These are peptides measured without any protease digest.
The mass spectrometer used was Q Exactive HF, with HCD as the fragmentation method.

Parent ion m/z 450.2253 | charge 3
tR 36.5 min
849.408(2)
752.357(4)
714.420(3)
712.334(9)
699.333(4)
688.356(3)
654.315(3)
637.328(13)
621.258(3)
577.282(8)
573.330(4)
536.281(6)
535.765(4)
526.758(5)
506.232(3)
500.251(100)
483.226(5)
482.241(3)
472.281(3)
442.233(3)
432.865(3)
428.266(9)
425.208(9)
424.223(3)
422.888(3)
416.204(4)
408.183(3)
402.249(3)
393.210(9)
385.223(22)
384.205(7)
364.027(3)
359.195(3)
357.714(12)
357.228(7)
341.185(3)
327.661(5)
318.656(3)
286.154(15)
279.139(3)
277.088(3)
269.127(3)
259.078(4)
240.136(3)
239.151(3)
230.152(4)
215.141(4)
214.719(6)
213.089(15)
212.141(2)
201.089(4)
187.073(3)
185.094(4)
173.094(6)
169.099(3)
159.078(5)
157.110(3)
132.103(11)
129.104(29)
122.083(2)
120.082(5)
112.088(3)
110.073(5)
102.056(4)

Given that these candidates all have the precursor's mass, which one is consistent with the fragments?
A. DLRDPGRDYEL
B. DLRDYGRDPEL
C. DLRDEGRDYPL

A - DLRDPGRDYEL. The b and y ions that match come to 9 for A, 5 for B and 5 for C.

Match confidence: probable
Fragment annotation: {"immonium E": 102.056, "immonium R-NH3": 112.088, "y1": 132.103, "internal DP-CO": 185.094, "internal DP": 213.089, "b6-H2O^2+": 318.656, "b6^2+": 327.661, "a3": 357.228, "b3": 385.223, "y7-H2O^2+": 416.204, "y3": 424.223, "y7^2+": 425.208, "b4-H2O": 482.241, "b4-NH3": 483.226, "b4": 500.251, "b9-H2O^2+": 535.765, "b6": 654.315, "y6": 752.357, "y7": 849.408}